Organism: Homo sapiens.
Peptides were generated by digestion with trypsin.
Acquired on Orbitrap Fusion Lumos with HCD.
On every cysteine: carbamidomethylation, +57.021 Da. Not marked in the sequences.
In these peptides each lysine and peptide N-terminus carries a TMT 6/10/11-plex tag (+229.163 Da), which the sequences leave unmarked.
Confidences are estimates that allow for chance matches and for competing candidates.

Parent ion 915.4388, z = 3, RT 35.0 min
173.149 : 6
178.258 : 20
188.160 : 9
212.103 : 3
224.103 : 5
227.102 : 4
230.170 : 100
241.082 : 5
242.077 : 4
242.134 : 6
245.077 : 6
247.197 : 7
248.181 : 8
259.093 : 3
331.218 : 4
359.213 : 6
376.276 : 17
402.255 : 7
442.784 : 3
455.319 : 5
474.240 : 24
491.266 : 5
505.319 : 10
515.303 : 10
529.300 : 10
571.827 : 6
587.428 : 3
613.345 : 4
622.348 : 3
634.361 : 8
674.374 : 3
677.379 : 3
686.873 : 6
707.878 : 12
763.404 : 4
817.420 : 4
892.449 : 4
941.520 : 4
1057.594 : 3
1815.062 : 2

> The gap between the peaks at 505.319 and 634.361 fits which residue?
The match is glutamate (E): gap 129.042, residue mass 129.043.

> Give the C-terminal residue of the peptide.
It is lysine (K).

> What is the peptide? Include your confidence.
EDKPEIEDVGS[+79.9663]DEEEEK, almost certain

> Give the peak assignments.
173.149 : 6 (n/a)
178.258 : 20 (n/a)
188.160 : 9 (n/a)
212.103 : 3 (n/a)
224.103 : 5 (n/a)
227.102 : 4 (n/a)
230.170 : 100 (tag ion)
241.082 : 5 (n/a)
242.077 : 4 (n/a)
242.134 : 6 (n/a)
245.077 : 6 (n/a)
247.197 : 7 (n/a)
248.181 : 8 (n/a)
259.093 : 3 (n/a)
331.218 : 4 (a1)
359.213 : 6 (b1)
376.276 : 17 (y1)
402.255 : 7 (n/a)
442.784 : 3 (n/a)
455.319 : 5 (n/a)
474.240 : 24 (b2)
491.266 : 5 (n/a)
505.319 : 10 (y2)
515.303 : 10 (n/a)
529.300 : 10 (b5++)
571.827 : 6 (n/a)
587.428 : 3 (n/a)
613.345 : 4 (n/a)
622.348 : 3 (n/a)
634.361 : 8 (y3)
674.374 : 3 (n/a)
677.379 : 3 (n/a)
686.873 : 6 (n/a)
707.878 : 12 (b8++)
763.404 : 4 (y4)
817.420 : 4 (n/a)
892.449 : 4 (y5)
941.520 : 4 (n/a)
1057.594 : 3 (b5)
1815.062 : 2 (n/a)

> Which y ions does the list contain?
y1, y2, y3, y4 and y5.